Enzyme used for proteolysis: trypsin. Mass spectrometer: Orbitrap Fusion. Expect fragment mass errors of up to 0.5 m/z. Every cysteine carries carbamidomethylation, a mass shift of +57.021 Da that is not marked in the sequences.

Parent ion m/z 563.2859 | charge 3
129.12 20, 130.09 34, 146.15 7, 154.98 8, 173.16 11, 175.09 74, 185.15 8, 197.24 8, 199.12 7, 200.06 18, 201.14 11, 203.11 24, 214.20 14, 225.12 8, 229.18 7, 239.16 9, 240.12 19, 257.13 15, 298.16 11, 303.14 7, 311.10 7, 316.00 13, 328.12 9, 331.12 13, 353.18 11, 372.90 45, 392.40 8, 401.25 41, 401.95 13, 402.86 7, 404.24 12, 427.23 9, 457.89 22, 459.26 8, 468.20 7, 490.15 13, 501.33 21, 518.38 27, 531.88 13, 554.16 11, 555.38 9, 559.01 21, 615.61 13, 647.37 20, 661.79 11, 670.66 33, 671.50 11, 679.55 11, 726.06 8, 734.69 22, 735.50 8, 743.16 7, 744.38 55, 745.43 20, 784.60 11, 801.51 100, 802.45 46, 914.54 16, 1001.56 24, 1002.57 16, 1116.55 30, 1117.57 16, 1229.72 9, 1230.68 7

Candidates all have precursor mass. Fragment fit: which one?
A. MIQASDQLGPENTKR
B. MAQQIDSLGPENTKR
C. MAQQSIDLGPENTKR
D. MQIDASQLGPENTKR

MAQQIDSLGPENTKR, candidate B. In terms of matched b and y ions, the counts are 12 for A, 22 for B, 18 for C and 13 for D.

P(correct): 0.99
Fragment annotation:
  175.09 y1 or a2
  185.15 b2-H2O
  203.11 b2
  331.12 b3
  372.90 y6++ or y10+++
  392.40 y7-H2O++
  401.25 y7++
  404.24 y3
  457.89 y8++
  459.26 b4
  501.33 y9++ or y4-NH3
  518.38 y4
  559.01 y10++
  615.61 y11++
  647.37 y5
  679.55 y12++
  744.38 y6
  745.43 y6 isotope
  801.51 y7
  802.45 y7 isotope
  914.54 y8
  1001.56 y9
  1002.57 y9 isotope
  1116.55 y10
  1117.57 y10 isotope
  1229.72 y11
  1230.68 y11 isotope